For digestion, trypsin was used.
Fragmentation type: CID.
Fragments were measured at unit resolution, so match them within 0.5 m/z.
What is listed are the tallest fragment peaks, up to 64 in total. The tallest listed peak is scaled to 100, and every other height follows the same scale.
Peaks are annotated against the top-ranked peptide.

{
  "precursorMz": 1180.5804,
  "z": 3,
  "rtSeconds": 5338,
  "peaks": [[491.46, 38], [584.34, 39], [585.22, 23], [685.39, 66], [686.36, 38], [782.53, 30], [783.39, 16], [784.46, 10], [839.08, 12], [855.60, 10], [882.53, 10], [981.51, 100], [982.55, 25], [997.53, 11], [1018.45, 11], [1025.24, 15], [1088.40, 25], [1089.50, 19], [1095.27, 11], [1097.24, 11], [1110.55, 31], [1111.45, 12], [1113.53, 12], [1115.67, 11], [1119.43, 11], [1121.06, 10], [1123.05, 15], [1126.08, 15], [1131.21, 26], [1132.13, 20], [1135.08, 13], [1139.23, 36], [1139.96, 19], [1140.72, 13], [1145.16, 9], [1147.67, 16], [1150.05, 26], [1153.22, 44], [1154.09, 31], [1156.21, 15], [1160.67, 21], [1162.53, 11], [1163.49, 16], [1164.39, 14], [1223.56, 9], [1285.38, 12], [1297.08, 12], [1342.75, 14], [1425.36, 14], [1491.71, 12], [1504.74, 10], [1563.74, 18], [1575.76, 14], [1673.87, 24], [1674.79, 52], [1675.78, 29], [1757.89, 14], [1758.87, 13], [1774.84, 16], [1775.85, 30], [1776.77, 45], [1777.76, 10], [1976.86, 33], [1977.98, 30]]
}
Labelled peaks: y9 981.51 | y9(2+) 491.46 | y10 +E 1110.55 | y11 +I 1223.56 | y15 1563.74 | y15(2+) 782.53 | y16(2+) +L 839.08 | y17(2+) +S 882.53 | y20(2+) +ADV 1025.24 | y23(2+) +GDV 1160.67 | b13 1491.71 | b16 +ADV 1776.77 | b18 +SL 1976.86 | b20(2+) +PD 1095.27 | b22-H2O(2+) 1150.05 | y9 13C 982.55 | y10 13C 1111.45 | b16 13C 1777.76
Possible identities:
1. FWETQPVGQFGDVADVSLPDGAIEPPSPLSEVR [0.90]
Modifications: none; Chemical formula: C160H239N39O52; Theoretical neutral mass: 3538.7256 Da; Mass error: -1.8 ppm; Share of listed intensity explained: 33%; Bond coverage: 9 of 32; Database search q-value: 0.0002; Precursor neutral mass: 3538.719 Da